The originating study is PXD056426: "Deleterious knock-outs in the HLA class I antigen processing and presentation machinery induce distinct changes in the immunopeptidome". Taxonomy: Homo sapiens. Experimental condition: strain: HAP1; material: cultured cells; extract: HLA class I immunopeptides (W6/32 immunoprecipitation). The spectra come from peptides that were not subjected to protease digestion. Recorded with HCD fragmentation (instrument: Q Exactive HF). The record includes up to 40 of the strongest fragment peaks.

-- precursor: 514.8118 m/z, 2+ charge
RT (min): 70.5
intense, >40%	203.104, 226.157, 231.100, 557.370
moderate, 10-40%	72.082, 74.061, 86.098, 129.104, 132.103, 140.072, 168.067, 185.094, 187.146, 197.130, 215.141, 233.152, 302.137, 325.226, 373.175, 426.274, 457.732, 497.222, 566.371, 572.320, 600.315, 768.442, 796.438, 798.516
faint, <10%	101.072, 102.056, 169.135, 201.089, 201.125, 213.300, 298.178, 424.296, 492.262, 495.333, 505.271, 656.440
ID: TEAAVPKVTL
How sure: 90%
Mods: none
Monoisotopic mass: 1027.5914 Da
Backbone bonds with an ion: 6 of 9
Organism: Homo sapiens
Observed mass: 1027.609 Da
Peak labels:
  132.103 y1
  233.152 y2
  557.370 y5
  656.440 y6
  798.516 y8
  231.100 b2
  302.137 b3
  373.175 b4
  215.141 y2-H2O
  74.061 a1
  203.104 a2
  169.135 int. VP-CO
  197.130 int. VP
  201.089 int. EA
  201.125 int. VT
  226.157 int. PK
  325.226 int. VPK
  424.296 int. VPKV
  426.274 int. PKVT
  72.082 imm V
  86.098 imm L/I
  102.056 imm E